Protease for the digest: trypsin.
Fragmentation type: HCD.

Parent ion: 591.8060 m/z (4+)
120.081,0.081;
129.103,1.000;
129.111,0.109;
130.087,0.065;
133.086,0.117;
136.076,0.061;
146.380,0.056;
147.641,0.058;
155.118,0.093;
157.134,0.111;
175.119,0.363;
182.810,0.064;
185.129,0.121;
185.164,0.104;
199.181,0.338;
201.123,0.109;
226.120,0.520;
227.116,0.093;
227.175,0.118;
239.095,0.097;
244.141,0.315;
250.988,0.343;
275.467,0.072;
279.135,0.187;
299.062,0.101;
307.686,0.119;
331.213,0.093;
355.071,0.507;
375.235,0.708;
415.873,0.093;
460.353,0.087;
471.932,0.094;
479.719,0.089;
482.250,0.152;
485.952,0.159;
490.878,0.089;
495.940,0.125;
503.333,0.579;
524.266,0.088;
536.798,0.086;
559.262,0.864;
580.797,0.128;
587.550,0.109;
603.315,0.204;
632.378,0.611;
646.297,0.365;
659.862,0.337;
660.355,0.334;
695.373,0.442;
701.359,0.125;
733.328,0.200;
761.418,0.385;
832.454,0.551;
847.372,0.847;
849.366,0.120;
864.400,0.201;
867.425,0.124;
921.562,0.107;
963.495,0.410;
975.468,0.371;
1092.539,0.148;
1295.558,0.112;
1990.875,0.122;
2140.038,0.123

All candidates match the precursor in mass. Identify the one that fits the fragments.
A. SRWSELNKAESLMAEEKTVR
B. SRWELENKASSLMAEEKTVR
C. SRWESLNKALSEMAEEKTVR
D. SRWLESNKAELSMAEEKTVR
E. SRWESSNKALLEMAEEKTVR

Option E: SRWESSNKALLEMAEEKTVR.

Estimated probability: 99%
Matched peaks: internal AL-CO = 157.13 | y1 = 175.12 | internal AL = 185.13 | internal LL-CO = 199.18 | internal TV = 201.12 | b2-NH3 = 227.12 | internal LL = 227.18 | b2 = 244.14 | y5-H2O 2+ = 307.69 | y3 = 375.24 | b8-NH3 2+ = 479.72 | y8 2+ = 482.25 | y4 = 503.33 | b4 = 559.26 | p-NH3 4+ = 587.55 | y10 2+ = 603.32 | y5 = 632.38 | b5 = 646.30 | y11 2+ = 659.86 | y12 2+ = 695.37 | b12 2+ = 701.36 | b6 = 733.33 | y6 = 761.42 | y7 = 832.45 | b7 = 847.37 | y8 = 963.50 | b8 = 975.47 | y9 = 1092.54